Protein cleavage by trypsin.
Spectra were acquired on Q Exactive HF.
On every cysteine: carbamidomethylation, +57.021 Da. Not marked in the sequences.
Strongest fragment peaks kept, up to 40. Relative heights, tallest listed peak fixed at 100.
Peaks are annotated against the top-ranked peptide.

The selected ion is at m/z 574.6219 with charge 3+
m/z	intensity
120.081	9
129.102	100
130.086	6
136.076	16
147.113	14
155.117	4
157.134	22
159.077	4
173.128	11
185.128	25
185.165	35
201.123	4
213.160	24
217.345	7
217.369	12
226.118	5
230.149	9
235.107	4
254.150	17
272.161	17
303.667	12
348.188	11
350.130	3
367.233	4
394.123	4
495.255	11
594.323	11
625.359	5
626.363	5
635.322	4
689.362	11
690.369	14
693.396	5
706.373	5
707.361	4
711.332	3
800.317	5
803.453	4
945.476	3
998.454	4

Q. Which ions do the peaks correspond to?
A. 147.113: y(1) +K, 348.188: y(3) +SN, 495.255: y(4) +F, 594.323: y(5) +V, 693.396: y(6) +V, 945.476: y(8) +DH, 711.332: y(12)(2+), 230.149: b(2) +TK, 129.102: y(1)-18, 130.086: y(1)-17, 120.081: immonium F

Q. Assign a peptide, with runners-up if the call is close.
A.
#1 TKADVDFDHVVFSNK, 0.99

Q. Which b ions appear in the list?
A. b2.

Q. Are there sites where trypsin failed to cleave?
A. 1 found, after K2.

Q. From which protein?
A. Carbohydrate-binding domain-containing protein (IGS65_007965, A0AAX1K1I4), residues 537 to 551.